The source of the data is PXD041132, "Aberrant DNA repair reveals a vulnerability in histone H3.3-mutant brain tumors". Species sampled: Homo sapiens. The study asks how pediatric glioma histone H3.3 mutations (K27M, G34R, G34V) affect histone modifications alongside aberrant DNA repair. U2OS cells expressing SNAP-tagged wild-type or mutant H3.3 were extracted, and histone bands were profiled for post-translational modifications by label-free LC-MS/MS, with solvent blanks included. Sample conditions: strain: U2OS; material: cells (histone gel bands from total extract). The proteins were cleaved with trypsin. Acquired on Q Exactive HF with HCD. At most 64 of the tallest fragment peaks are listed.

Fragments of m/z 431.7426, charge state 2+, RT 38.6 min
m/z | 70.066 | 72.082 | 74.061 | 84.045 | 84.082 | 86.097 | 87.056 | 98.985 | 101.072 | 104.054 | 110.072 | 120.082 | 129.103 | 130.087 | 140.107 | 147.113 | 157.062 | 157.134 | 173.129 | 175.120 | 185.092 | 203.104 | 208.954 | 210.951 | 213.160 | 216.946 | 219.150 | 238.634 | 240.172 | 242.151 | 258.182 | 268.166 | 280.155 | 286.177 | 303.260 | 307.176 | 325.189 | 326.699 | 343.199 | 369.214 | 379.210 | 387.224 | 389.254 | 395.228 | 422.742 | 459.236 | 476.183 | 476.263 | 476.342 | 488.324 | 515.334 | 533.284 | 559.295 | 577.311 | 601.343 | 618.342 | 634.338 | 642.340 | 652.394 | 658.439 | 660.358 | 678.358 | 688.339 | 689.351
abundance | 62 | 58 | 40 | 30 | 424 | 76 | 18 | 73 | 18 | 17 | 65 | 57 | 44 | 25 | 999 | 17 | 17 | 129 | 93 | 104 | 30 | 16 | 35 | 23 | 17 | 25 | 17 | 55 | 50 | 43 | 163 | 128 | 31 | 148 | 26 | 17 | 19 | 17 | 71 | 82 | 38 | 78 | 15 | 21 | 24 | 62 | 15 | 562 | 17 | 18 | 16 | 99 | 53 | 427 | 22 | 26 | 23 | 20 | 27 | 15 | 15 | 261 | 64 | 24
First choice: K[Propionyl]TTPGFR
Chance of being right: 90%
Lower-ranked matches: -
Modifications: propionylation on K1
Molecular formula: C39H63N11O11
Theoretical neutral mass: 861.4709 Da
Matched intensity: 48%
Bonds covered: 5 of 6
Fragment ions:
  175.120 y1+ +R
  379.210 y3+ +GF
  476.263 y4+ +P
  238.634 y4++
  577.311 y5+ +T
  678.358 y6+ +T
  286.177 b2+ +K[Propionyl]T
  387.224 b3+ +T
  459.236 y4-NH3+
  559.295 y5-H2O+
  280.155 y5-H2O++
  268.166 b2-H2O+
  369.214 b3-H2O+
  157.134 a1+
  258.182 a2+
  422.742 prec-H2O++
  185.092 internal-TT-H2O
  203.104 internal-TT
  70.066 P immonium
  74.061 T immonium
  120.082 F immonium